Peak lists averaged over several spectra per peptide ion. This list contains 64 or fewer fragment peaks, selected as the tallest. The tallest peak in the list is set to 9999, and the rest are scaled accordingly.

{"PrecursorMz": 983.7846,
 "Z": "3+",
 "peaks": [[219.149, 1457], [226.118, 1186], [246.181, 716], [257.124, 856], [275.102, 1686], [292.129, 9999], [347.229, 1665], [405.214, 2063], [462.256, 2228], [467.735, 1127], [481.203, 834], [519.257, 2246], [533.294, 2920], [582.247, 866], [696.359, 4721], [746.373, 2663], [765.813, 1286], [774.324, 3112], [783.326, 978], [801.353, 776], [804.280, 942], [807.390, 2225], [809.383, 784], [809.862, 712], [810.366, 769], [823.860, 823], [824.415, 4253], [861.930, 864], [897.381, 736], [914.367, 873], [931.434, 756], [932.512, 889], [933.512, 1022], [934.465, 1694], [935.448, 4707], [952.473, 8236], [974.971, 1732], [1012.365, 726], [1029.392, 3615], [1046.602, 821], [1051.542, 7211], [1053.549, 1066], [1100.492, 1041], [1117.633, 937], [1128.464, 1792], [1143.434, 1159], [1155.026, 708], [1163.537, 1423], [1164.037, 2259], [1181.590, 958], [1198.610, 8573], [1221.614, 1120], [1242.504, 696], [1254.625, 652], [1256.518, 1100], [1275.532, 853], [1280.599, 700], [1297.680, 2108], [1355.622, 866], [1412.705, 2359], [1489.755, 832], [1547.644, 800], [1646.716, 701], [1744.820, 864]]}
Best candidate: YQLNPQGM(+57.02)DTSNMDVFVQQYADTVK
Confidence in the match: 0.70
Other contenders: YQLNPQGMDTSNM(+57.02)DVFVQQYADTVK, 0.20; YQLNPQGMD(+57.02)TSNMDVFVQQYADTVK, 0.10
Too few site-determining ions to place the modification firmly.
From protein: Thiol:disulfide interchange protein DsbA (dsbA, P0AEG4) | Location: 178-202
Marked peaks (top candidate): 246.181 [y2] | 347.229 [y3] | 462.256 [y4] | 533.294 [y5] | 696.359 [y6] | 824.415 [y7] | 952.473 [y8] | 1051.542 [y9] | 1198.610 [y10] | 1297.680 [y11] | 1412.705 [y12] | 1744.820 [y15] | 292.129 [b2] | 405.214 [b3] | 519.257 [b4] | 807.390 [y7-NH3] | 934.465 [y8-H2O] | 935.448 [y8-NH3] | 467.735 [y8-H2O^2] | 1181.590 [y10-NH3] | 275.102 [b2-NH3] | 1275.532 [b11-NH3] | 226.118 [int. PQ] | 257.124 [int. QQ]

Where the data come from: Origin (species): Escherichia coli. Fragmentation by HCD.